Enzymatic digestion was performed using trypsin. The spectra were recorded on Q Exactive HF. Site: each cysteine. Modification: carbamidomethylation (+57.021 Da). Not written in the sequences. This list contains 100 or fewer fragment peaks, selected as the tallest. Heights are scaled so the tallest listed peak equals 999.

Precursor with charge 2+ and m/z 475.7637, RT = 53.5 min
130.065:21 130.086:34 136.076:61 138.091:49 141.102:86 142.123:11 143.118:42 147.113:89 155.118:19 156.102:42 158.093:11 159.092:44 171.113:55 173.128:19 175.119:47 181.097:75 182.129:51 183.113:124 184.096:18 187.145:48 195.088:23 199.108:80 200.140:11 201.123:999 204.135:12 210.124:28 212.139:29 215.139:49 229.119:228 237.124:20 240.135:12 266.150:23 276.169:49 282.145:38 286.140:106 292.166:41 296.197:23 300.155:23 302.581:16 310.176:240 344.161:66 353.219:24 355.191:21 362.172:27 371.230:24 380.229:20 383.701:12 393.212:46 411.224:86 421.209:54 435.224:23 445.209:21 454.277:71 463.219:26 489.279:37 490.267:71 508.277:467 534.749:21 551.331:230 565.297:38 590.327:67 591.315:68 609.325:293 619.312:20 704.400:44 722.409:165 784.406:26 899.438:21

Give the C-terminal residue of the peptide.
Residue: lysine (K).

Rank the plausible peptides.
DLITPTYK (high)

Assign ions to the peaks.
130.086 = y1-NH3; 136.076 = imm. Y; 147.113 = y1; 171.113 = int. TP-CO; 181.097 = int. TP-H2O; 187.145 = int. IT-CO; 199.108 = int. TP; 201.123 = a2; 215.139 = int. IT; 229.119 = b2; 282.145 = int. TPT-H2O; 292.166 = y2-H2O; 300.155 = int. TPT; 310.176 = y2; 344.161 = int. PTY-H2O; 362.172 = int. PTY; 393.212 = y3-H2O; 411.224 = y3; 463.219 = int. TPTY; 490.267 = y4-H2O; 508.277 = y4; 591.315 = y5-H2O; 609.325 = y5; 704.400 = y6-H2O; 722.409 = y6